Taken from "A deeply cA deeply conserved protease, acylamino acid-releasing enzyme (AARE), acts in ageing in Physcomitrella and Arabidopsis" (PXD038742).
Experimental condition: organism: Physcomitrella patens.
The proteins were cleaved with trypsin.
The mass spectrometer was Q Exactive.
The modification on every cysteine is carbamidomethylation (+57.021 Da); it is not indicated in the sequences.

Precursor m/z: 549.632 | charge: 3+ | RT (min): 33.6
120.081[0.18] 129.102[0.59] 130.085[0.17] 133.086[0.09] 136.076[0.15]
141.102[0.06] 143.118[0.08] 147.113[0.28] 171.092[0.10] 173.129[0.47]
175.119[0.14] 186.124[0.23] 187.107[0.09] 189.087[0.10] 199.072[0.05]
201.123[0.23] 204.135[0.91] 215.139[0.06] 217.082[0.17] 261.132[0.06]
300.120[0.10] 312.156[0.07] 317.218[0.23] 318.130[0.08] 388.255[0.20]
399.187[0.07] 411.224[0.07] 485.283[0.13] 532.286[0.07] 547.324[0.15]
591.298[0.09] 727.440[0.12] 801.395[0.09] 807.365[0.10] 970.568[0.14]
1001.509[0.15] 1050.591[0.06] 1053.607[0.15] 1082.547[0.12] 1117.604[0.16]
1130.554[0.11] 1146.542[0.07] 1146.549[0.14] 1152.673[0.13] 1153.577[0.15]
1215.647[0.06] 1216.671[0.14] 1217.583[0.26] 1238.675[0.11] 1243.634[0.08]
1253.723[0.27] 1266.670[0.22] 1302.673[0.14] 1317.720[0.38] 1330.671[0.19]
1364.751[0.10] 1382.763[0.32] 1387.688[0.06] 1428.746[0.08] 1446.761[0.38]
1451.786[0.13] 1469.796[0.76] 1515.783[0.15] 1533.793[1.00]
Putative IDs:
- ISETVM(+15.99)SRPLEAIGK: 0.99
PTMs: oxidation on M6
Molecular formula: C70H123N19O24S
Cleavages seen: 11 of 14
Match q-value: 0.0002
Protein match: Prolyl endopeptidase (LOC112289886, A0A2K1JRJ6)
Location: 4-18
Residues the ladder does not order: S7-R8, P9-E11
Interpreted peaks:
ion	m/z
y(1)-H2O	129.102
y(1)-NH3	130.085
y(1)	147.113
a(2)	173.129
y(2)-H2O	186.124
y(2)-NH3	187.107
internal-SE-CO	189.087
internal-SE-H2O	199.072
b(2)	201.123
y(2)	204.135
internal-SE	217.082
internal-SET-H2O	300.120
b(3)-H2O	312.156
y(3)	317.218
internal-SET	318.130
y(4)	388.255
internal-PLEA	411.224
y(7)	727.440
y(9)	970.568
y(10)-CH4SO	1053.607
y(10)	1117.604
y(11)-CH4SO	1152.673
y(11)	1216.671
y(12)-CH4SO	1253.723
b(12)-CH4SO	1266.670
a(12)	1302.673
y(12)	1317.720
b(12)	1330.671
y(13)-CH4SO	1382.763
y(13)-H2O	1428.746
y(13)	1446.761
y(14)-CH4SO	1469.796
y(14)-H2O	1515.783
y(14)	1533.793